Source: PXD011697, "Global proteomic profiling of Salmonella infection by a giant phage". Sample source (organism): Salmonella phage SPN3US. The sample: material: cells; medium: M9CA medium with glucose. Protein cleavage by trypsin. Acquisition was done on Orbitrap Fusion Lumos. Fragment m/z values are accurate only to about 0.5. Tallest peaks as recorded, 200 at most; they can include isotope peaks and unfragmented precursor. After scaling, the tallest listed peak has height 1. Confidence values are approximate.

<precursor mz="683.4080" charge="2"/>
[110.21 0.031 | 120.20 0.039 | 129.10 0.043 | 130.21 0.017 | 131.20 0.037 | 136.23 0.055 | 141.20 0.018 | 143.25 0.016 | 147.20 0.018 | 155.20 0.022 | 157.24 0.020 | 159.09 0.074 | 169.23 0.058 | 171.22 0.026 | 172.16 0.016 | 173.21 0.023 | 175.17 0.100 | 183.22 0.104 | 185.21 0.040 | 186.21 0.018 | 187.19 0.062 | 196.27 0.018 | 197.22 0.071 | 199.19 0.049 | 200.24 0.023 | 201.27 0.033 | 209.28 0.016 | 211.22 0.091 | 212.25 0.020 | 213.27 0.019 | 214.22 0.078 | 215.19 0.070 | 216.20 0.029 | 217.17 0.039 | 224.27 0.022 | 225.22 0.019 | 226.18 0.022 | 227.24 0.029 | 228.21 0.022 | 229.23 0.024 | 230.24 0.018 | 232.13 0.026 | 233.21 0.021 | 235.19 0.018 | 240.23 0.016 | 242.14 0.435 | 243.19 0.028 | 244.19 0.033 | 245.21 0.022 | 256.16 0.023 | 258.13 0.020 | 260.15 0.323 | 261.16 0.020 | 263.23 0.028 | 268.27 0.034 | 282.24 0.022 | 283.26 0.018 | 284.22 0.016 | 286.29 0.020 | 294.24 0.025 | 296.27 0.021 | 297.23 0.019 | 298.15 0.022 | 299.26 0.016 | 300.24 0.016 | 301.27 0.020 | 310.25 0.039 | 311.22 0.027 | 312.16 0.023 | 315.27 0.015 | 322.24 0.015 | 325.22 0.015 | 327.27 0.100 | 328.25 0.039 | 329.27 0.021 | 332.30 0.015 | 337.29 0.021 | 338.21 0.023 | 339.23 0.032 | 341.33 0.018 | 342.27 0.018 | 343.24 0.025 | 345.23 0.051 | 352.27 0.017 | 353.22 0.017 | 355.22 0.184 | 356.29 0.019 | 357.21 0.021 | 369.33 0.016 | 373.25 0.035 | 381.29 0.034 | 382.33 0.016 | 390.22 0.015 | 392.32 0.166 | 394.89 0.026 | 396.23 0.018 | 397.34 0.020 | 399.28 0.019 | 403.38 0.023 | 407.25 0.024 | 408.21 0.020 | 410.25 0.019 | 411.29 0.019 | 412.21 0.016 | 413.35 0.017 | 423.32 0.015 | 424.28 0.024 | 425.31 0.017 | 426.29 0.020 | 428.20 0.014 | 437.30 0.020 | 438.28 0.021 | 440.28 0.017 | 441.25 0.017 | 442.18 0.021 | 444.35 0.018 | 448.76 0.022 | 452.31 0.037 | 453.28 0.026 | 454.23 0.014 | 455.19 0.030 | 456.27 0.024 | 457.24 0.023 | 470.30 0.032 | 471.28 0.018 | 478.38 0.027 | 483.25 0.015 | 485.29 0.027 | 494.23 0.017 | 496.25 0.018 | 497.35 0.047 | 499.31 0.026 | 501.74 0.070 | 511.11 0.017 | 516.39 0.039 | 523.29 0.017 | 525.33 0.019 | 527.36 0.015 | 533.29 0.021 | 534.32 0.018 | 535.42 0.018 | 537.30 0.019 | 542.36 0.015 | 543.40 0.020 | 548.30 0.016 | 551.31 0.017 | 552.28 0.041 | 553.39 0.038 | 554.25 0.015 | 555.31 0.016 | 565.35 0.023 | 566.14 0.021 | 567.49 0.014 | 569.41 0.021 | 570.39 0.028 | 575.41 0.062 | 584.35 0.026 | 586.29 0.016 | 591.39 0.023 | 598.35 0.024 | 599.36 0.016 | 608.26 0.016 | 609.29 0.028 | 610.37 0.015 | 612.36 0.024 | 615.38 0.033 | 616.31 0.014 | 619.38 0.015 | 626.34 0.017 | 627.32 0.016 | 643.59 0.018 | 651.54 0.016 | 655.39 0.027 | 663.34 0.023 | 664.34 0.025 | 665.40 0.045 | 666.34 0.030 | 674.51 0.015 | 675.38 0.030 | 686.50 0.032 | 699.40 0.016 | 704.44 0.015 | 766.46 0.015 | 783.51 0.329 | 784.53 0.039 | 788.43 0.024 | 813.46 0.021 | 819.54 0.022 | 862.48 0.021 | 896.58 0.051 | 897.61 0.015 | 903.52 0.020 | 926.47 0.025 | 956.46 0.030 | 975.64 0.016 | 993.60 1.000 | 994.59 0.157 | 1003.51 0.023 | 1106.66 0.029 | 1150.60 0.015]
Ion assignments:
175.17: y1
516.39: y4
615.38: y5
686.50: y6
783.51: y7
392.32: y7++
896.58: y8
993.60: y9
1106.66: y10
159.09: b2
260.15: b3
373.25: b4
470.30: b5
499.31: y4-NH3
598.35: y5-NH3
242.14: b3-H2O
355.22: b4-H2O
452.31: b5-H2O
565.35: b6-H2O
131.20: a2
232.13: a3
345.23: a4
356.29: b4-H2O isotope
616.31: y5 isotope
784.53: y7 isotope
897.61: y8 isotope
994.59: y9 isotope
Top candidate: SATLPLPAVILDR [0.99]
Mods: none
Explained intensity: 43%
Backbone bonds with an ion: 9 of 12
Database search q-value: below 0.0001
Stretches of unproven order: S1-A2, I10-D12